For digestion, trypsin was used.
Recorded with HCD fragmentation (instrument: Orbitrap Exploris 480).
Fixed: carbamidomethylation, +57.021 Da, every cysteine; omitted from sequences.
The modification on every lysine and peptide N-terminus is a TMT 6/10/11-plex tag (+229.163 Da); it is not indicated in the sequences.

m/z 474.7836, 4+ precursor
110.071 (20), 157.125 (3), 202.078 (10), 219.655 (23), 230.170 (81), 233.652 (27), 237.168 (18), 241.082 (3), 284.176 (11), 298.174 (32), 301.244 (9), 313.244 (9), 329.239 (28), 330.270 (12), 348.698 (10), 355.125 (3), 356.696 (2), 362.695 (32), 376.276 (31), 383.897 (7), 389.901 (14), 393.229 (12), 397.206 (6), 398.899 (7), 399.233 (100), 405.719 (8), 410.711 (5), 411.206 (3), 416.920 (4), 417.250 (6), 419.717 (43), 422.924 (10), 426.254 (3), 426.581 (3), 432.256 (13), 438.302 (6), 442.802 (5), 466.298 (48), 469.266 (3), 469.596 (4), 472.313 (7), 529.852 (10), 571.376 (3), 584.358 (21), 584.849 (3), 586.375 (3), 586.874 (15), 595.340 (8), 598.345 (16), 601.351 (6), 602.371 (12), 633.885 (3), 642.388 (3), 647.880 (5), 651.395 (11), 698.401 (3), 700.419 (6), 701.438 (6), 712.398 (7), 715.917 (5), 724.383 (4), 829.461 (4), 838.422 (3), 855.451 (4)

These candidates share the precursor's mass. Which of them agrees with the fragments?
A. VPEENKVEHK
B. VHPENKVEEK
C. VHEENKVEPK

Answer: C, VHEENKVEPK.

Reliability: secure, 99%
Matched peaks: 110.071 = imm(H); 230.170 = intact tag; 233.652 = b2^2+; 237.168 = y2^2+; 298.174 = b3^2+; 301.244 = a1; 329.239 = b1; 362.695 = b4^2+; 376.276 = y1; 399.233 = b6^3+; 410.711 = b5-H2O^2+; 411.206 = b5-NH3^2+; 419.717 = b5^2+; 432.256 = b7^3+; 438.302 = a2; 466.298 = b2; 529.852 = y5^2+; 571.376 = NKV internal; 584.358 = y3-H2O; 586.375 = KVE internal; 586.874 = y6^2+; 595.340 = b3; 598.345 = b6^2+; 601.351 = ENK internal; 602.371 = y3; 642.388 = y7-H2O^2+; 647.880 = b7^2+; 651.395 = y7^2+; 700.419 = ENKV internal; 701.438 = y4; 712.398 = b8^2+; 715.917 = y8^2+; 724.383 = b4; 838.422 = b5